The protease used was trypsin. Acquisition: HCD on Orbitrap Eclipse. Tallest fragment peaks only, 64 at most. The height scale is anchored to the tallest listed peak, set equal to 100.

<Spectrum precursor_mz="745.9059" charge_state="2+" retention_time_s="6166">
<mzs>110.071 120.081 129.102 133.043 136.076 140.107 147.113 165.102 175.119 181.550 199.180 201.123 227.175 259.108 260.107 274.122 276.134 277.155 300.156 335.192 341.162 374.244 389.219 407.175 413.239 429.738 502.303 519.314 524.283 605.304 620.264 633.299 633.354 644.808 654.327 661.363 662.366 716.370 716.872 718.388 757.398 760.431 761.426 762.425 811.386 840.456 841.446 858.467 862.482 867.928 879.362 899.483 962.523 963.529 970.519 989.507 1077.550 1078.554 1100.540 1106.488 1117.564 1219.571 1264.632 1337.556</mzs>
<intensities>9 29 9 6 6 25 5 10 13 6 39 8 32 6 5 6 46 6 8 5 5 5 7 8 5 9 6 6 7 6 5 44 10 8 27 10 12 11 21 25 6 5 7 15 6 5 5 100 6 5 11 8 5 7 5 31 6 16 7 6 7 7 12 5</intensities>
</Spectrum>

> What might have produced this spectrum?
LIFQMPQNK(prop)STK [fairly confident, 90%]

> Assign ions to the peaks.
147.113: y1
335.192: y3
519.314: y4
429.738: y7(2+)
989.507: y8
1117.564: y9
1264.632: y10
227.175: b2
374.244: b3
502.303: b4
129.102: y1-H2O
841.446: y7-NH3
1100.540: y9-NH3
199.180: a2
389.219: int. IFQ
407.175: int. FQM
524.283: int. PQNK(prop)
120.081: immonium F

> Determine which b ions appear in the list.
b2, b3 and b4.